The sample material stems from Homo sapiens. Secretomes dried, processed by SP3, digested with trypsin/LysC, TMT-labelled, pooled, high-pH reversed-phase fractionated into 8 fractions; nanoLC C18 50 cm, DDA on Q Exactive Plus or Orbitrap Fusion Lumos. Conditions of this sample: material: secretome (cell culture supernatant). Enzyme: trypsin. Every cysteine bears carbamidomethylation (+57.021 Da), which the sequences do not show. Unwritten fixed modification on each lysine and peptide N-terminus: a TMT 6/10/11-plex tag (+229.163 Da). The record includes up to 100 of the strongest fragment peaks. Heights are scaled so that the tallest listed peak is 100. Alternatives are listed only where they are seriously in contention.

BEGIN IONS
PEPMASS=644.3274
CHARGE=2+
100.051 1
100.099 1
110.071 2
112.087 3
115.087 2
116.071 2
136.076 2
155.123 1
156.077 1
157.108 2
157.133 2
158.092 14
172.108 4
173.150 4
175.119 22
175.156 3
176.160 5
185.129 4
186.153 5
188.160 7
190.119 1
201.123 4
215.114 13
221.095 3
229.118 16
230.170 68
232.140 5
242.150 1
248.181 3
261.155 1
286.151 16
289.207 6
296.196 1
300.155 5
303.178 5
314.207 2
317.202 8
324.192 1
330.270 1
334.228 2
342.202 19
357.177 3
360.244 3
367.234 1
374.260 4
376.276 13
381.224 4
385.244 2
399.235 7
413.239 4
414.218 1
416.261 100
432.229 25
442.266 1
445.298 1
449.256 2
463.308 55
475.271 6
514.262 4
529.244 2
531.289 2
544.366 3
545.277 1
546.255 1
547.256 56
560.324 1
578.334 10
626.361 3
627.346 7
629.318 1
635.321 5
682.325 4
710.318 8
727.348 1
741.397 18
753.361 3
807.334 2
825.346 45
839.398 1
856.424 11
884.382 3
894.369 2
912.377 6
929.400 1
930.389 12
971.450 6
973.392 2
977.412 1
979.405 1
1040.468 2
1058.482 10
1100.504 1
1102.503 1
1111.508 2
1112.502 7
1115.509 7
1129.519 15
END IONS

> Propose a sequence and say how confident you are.
SDDYDSK 0.99

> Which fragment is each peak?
{"136.076": "immonium Y", "230.170": "intact tag", "289.207": "a1", "317.202": "b1", "376.276": "y1", "414.218": "b2-H2O", "432.229": "b2", "445.298": "y2-H2O", "463.308": "y2", "529.244": "b3-H2O", "547.256": "b3", "560.324": "y3-H2O", "578.334": "y3", "635.321": "prec-H2O 2+", "682.325": "a4", "710.318": "b4", "741.397": "y4", "807.334": "b5-H2O", "825.346": "b5", "839.398": "y5-NH3", "856.424": "y5", "884.382": "a6", "894.369": "b6-H2O", "912.377": "b6", "971.450": "y6"}

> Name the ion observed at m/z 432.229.
mz=432.229; ion=b2; description=the first 2 residues (SD), charge 1+

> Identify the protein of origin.
Cell cycle and apoptosis regulator protein 2 (CCAR2, Q8N163), residues 195 to 201.

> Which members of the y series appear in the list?
y1, y2, y3, y4, y5 and y6.

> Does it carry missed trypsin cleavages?
No, none.